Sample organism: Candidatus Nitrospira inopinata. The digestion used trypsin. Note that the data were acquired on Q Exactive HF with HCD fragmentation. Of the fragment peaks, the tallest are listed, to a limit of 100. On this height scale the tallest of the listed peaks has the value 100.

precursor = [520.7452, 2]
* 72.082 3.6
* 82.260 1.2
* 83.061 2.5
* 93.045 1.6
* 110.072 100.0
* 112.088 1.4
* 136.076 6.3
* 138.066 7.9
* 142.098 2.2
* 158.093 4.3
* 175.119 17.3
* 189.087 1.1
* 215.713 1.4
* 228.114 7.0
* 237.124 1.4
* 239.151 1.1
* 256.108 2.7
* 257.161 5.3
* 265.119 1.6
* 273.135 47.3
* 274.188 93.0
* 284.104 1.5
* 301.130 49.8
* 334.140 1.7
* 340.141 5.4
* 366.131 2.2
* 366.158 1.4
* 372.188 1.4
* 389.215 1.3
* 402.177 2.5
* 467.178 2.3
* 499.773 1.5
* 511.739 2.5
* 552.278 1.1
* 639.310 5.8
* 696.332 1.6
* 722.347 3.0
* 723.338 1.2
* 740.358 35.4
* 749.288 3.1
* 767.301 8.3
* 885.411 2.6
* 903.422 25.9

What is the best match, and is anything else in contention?
HYTSYDVR, probability 99%

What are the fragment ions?
y1+ = 175.119 | y2+ = 274.188 | y3+ = 389.215 | y4+ = 552.278 | y5+ = 639.310 | y6+ = 740.358 | y7+ = 903.422 | b2+ = 301.130 | b3+ = 402.177 | b6+ = 767.301 | y1-NH3+ = 158.093 | y2-NH3+ = 257.161 | y3-NH3+ = 372.188 | y6-H2O+ = 722.347 | y6-NH3+ = 723.338 | y7-H2O+ = 885.411 | b6-H2O+ = 749.288 | a2+ = 273.135 | precursor-H2O++ = 511.739 | TS internal = 189.087 | YT-CO internal = 237.124 | YT internal = 265.119 | SYD internal = 366.131 | TSYD internal = 467.178 | immonium V = 72.082 | immonium H = 110.072 | immonium R-NH3 = 112.088 | immonium Y = 136.076